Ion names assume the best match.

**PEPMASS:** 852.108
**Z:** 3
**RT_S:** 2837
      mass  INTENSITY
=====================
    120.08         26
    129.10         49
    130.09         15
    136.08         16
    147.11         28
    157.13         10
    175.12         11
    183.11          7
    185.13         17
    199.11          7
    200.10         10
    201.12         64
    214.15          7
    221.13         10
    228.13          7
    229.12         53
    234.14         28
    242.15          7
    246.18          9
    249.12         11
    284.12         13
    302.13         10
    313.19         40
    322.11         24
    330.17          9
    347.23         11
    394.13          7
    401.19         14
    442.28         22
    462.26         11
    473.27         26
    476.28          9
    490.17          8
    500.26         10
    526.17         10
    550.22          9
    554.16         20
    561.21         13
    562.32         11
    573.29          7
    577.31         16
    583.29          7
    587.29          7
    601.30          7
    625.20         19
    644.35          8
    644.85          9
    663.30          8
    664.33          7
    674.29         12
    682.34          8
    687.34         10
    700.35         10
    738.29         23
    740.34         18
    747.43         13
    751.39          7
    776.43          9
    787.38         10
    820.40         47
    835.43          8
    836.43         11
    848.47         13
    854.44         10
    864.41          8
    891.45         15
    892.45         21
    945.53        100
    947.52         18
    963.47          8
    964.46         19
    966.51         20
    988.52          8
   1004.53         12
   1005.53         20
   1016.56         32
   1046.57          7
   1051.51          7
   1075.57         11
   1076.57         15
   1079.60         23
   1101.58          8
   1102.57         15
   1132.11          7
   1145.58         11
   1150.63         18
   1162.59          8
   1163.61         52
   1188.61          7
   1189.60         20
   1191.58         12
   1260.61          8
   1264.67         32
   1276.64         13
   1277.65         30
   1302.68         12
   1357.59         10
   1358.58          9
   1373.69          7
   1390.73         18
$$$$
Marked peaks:
y1 +K 147.11
y2 +V 246.18
y4 +TE 476.28
y7 +GLT 747.43
y8 +T 848.47
y9 +P 945.53
y9++ 473.27
y10 +A 1016.56
y11 +F 1163.61
y12 +T 1264.67
b2 +VE 229.12
b3 +T 330.17
b5 +GM(+31.99) 550.22
b6 +I 663.30
b11 1191.58
y1-H2O 129.10
y1-NH3 130.09
y20-H2O++ 1075.57
b11-H2O++ 587.29
b13-H2O 1373.69
b13-H2O++ 687.34
a2 201.12
TGM(+31.99) internal 322.11
PGM(+15.99)V internal 401.19
PGM(+15.99)VV internal 500.26
PGM(+15.99)VVT internal 601.30
F immonium 120.08
Top hit: VETGM(+31.99)IKPGM(+15.99)VVTFAPTGLTTEVK
Confidence: 0.80
Other contenders: VETGM(+31.99)IKP(+15.99)GMVVTFAPTGLTTEVK, probability 0.05
The peaks do not settle the modification site.
Observed mass: 2553.302 Da

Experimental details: Sampled organism(s): Arabidopsis thaliana. Proteins were digested with trypsin. For these measurements the instrument was Orbitrap Exploris 480 and fragmentation was done by HCD.